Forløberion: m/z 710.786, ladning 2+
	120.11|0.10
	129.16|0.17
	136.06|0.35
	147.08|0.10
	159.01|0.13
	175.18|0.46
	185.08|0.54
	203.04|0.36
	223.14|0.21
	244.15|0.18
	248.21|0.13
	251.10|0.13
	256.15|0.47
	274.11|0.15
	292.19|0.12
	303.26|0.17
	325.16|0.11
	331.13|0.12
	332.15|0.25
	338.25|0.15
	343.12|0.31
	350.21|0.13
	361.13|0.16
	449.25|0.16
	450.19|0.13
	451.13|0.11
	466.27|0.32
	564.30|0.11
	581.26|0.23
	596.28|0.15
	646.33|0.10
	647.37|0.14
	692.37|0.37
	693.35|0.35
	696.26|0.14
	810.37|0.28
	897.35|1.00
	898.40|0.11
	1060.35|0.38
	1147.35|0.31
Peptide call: DSASYSNDDQYR (almost certain)
Modified residues: none; Formula: C57H81N17O26; Theoretical neutral mass: 1419.5539 Da; Bond coverage: 10 of 11; Protein: Uncharacterized protein (SPN3US_0043, G5DED6); Location: 19-30; Neutral mass: 1419.557 Da
Fragment annotation: 175.18 (y1 +R), 338.25 (y2 +Y), 466.27 (y3 +Q), 581.26 (y4 +D), 696.26 (y5 +D), 810.37 (y6 +N), 897.35 (y7 +S), 1060.35 (y8 +Y), 1147.35 (y9 +S), 203.04 (b2 +DS), 274.11 (b3 +A), 361.13 (b4 +S), 564.30 (y4-NH3), 185.08 (b2-H2O), 256.15 (b3-H2O), 343.12 (b4-H2O), 449.25 (y3-NH3 or y7 2+), 136.06 (Y immonium), 898.40 (y7 isotope)

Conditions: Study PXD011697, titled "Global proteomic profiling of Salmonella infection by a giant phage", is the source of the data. Species sampled: Salmonella phage SPN3US. Conditions of this sample: material: cells; medium: M9CA medium with glucose. The digestion used trypsin. The measurements were made on Orbitrap Fusion Lumos. The fragment scans are low resolution (about ±0.5 m/z).